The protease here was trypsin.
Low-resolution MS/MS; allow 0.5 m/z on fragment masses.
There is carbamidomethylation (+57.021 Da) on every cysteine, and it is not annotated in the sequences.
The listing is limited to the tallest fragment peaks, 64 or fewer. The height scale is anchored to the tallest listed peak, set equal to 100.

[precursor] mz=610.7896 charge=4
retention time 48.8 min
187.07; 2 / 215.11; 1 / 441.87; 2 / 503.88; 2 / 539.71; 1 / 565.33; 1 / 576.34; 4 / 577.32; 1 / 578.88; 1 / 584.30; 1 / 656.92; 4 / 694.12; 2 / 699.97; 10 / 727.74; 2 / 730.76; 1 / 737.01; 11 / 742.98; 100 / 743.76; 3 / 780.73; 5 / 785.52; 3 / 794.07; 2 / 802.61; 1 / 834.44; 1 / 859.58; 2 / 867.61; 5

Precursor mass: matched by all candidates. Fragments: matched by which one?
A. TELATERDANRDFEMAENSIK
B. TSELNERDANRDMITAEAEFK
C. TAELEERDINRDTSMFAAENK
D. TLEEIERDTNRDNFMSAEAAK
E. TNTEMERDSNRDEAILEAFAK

D.

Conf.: 0.99
Peak labels: a2 = 187.07 | y6 = 576.34 | y6+i = 577.32 | y17^3 = 656.92 | y18^3 = 699.97 | b12^2 = 737.01 | y19^3 = 742.98 | y20^3 = 780.73 | b13^2 = 794.07 | b14^2 = 867.61